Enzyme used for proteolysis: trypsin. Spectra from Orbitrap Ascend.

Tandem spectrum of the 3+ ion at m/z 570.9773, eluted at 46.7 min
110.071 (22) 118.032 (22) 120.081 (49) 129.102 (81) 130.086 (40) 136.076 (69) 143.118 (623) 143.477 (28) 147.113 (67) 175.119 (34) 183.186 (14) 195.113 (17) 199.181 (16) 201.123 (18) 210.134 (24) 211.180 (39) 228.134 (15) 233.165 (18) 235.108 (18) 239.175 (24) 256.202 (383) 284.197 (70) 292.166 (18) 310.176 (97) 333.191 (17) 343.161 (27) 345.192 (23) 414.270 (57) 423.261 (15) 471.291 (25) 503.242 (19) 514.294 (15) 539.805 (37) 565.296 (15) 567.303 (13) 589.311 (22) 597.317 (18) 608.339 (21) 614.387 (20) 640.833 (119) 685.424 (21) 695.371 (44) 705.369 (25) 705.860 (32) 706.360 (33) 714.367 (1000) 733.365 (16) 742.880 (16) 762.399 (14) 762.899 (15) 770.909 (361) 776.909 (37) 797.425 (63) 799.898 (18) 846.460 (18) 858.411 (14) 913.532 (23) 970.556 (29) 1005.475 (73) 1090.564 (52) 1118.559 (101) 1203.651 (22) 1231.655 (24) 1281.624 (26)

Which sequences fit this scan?
1. [+57.0215]-ILFSDRNISGQIYK [fairly confident, 85%]

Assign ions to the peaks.
120.081 (immonium F), 129.102 (y1-H2O), 130.086 (y1-NH3), 136.076 (immonium Y), 143.118 (a1), 147.113 (y1), 201.123 (IS internal), 228.134 (NI internal), 235.108 (FS internal), 256.202 (a2), 284.197 (b2), 292.166 (y2-H2O), 310.176 (y2), 423.261 (y3), 539.805 (y9^2+), 565.296 (parent-NH3^3+), 597.317 (y10^2+), 608.339 (y5), 640.833 (y11^2+), 695.371 (y6), 705.860 (y12-NH3^2+), 706.360 (y12-NH3^2+ M+1), 714.367 (y12^2+), 762.399 (y13-NH3^2+), 762.899 (y13-NH3^2+ M+1), 770.909 (y13^2+)